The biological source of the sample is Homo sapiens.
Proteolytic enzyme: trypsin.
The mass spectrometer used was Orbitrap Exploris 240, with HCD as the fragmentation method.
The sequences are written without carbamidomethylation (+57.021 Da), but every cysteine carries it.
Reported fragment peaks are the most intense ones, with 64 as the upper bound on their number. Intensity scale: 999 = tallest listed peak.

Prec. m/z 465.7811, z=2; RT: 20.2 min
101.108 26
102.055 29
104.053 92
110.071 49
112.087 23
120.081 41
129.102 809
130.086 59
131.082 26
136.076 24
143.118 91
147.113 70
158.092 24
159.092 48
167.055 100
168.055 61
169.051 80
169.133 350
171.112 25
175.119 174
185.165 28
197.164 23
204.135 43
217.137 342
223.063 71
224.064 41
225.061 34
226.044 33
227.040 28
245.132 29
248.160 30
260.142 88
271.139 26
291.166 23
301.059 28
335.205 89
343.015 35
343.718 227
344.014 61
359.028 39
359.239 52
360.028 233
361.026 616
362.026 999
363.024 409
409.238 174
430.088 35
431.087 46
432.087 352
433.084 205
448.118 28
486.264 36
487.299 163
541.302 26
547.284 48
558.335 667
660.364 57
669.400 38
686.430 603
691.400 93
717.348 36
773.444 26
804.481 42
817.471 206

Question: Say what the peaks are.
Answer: 175.119 y1, 359.239 y3, 487.299 y4, 558.335 y5, 686.430 y6, 343.718 y6++, 817.471 y7, 409.238 y7++, 245.132 b2, 158.092 y1-NH3, 669.400 y6-NH3, 335.205 y6-NH3++, 217.137 a2, 271.139 internal AQA, 101.108 imm(K), 104.053 imm(M), 112.087 imm(R-NH3)

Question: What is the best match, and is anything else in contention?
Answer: IMKAQALR
ID confidence: 0.99